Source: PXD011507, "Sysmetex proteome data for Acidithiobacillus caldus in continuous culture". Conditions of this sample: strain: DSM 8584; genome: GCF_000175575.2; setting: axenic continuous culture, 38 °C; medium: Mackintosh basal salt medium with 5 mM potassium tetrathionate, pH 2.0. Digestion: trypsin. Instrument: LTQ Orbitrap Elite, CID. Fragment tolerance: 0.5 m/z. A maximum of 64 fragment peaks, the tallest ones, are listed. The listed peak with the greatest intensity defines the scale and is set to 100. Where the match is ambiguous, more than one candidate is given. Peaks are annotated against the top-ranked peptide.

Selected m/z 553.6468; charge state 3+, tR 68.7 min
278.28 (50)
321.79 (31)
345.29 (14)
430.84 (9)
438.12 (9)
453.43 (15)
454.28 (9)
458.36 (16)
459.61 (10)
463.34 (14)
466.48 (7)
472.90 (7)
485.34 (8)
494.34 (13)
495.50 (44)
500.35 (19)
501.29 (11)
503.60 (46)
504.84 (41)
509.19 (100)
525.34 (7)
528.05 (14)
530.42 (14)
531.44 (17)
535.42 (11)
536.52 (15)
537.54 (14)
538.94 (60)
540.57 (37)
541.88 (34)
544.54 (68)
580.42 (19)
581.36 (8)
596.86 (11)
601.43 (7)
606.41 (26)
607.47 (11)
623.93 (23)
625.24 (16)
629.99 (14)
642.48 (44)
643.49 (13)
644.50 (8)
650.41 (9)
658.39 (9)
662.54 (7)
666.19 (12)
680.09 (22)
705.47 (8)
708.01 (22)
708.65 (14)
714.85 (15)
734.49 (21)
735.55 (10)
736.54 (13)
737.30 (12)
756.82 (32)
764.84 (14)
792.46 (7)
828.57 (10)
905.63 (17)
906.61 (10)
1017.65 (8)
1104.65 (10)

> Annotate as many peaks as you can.
y5++ (278.28) | y6++ (321.79) | y3 (345.29) | y4 (458.36) | y8++ or b4-H2O (463.34) | y13-H2O+++ (466.48) | b9-H2O++ (500.35) | b9++ (509.19) | y10++ (540.57) | b5 (580.42) | b5 isotope (581.36) | b11++ (601.43) | y6 (642.48) | y6 isotope (643.49) | b13-H2O++ (705.47) | y13++ (708.01) | b13++ (714.85) | b7 (734.49) | b7 isotope (735.55) | y14++ (764.84) | y7 (828.57) | b9 (1017.65) | b10 (1104.65)

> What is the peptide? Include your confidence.
MLVHVPGPWSPLLGR
P(correct): 99%

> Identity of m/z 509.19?
m/z: 509.19 | Ion: b9++ | Description: the first 9 residues (MLVHVPGPW), charge 2+